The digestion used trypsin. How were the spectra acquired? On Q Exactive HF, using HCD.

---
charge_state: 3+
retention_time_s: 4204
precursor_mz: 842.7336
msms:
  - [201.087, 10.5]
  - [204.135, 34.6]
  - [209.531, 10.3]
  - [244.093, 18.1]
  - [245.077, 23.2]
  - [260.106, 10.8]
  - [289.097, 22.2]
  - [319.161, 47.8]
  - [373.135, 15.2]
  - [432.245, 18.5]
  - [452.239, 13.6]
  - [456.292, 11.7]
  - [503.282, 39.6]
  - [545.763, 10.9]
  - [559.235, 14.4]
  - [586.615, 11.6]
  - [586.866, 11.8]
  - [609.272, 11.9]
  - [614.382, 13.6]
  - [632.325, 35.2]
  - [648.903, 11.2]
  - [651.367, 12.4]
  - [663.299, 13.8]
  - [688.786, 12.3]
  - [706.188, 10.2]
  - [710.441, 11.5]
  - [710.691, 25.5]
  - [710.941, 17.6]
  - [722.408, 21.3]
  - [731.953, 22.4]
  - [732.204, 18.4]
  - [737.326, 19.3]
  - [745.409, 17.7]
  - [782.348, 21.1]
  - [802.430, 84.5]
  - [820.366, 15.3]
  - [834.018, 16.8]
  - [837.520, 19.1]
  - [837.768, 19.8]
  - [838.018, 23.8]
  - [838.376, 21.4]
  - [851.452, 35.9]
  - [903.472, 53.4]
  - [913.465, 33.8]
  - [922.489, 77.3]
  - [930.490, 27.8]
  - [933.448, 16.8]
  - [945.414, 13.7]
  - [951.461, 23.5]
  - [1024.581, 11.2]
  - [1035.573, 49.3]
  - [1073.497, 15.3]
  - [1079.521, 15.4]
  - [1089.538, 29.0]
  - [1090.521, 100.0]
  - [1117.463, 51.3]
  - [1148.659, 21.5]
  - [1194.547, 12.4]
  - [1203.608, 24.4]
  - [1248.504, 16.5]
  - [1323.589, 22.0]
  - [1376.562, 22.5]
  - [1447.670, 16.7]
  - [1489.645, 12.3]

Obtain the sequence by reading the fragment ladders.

From precursor m/z 842.7336 and charge 3+, the neutral mass comes to 2525.179 Da.

y series | from C-terminus | start H2O + H+ (19.018):
y2 204.135: +185.117 = tentatively G + K, order unknown
y3 319.161: +115.026 = D
y4 432.245: +113.084 = L/I
y5 503.282: +71.037 = A
y6 632.325: +129.043 = E
y7 745.409: +113.084 = L/I
y8 802.430: +57.021 = G
y9 930.490: +128.060 = Q
y10 1090.521: +160.031 = C(+57.02)
y11 1203.608: +113.087 = L/I
y13 1447.670: +244.062 = tentatively D + E, order unknown
How far from the last y ion to MH+? 1078.52 = residues left unassigned

From the N-terminus, the b series, with one proton (1.007) as its origin:
b 609.272: +608.265 = residues left unassigned
b 737.326: +128.054 = Q
b 838.376: +101.050 = T
b 951.461: +113.085 = L/I
b 1079.521: +128.060 = Q
b 1194.547: +115.026 = D
b 1323.589: +129.042 = E

Combined: [608.265]QTLQDELC(cam)QGLEALD[185.117]. These steps give only the mass of each gap. Any L could be I.

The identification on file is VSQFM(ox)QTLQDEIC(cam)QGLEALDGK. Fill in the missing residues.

Gap 608.265 -> VSQFM(ox) (608.263)
Gap 185.117 -> GK (185.116)
The whole peptide comes to 2525.178 Da, against 2525.179 measured.

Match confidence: 99%
Labelled peaks: 204.14: y2, 319.16: y3, 432.25: y4, 503.28: y5, 632.33: y6, 745.41: y7, 802.43: y8, 930.49: y9, 1090.52: y10, 545.76: y10²⁺, 1203.61: y11, 1447.67: y13, 609.27: b5, 737.33: b6, 838.38: b7, 951.46: b8, 1079.52: b9, 1194.55: b10, 1323.59: b11, 913.47: y9-NH3, 1073.50: y10-NH3, 820.37: b7-H2O, 933.45: b8-H2O, 201.09: internal-EA, 244.09: internal-QD, 245.08: internal-DE, 289.10: internal-C(cam)Q, 373.14: internal-QDE